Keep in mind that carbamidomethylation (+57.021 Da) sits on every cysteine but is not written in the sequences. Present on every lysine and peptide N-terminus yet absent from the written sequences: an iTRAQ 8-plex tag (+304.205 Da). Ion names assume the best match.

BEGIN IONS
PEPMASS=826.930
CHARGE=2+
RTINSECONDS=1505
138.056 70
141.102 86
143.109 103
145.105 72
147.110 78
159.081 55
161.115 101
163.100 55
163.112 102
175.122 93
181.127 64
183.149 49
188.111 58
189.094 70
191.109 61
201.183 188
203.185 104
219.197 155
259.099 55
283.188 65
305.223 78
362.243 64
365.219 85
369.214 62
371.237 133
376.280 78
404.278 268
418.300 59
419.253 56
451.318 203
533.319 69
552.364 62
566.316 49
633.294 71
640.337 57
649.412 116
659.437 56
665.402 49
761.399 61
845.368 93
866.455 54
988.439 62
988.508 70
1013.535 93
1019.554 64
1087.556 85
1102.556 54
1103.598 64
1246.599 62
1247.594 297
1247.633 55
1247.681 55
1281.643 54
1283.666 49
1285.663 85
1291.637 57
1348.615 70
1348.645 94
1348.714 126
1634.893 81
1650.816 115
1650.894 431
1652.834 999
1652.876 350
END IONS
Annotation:
371.237: y3
175.122: y1
1013.535: b7
1087.556: y10
1291.637: y12
640.337: y6
419.253: b2
866.455: b6
665.402: b4
566.316: b3
Likeliest peptide: GGFVSNFPGDVPR (90%)
Modified residues: only the fixed ones | Molecular formula: C68[13C]7H113N20[15N]O21 | Bond coverage: 8 of 12 | Order not fixed by the main ion series: S5-N6, P8-D10, V11-P12

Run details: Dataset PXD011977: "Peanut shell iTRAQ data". Source species: Arachis hypogaea. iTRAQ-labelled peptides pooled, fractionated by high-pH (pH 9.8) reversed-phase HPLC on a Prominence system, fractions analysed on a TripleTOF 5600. Sample conditions: run type: fraction series; material: shell; extract: high-pH reversed-phase peptide fraction; itraq channels: mixed treatment conditions. The peptides result from digestion with trypsin. The spectra were recorded on TripleTOF 5600.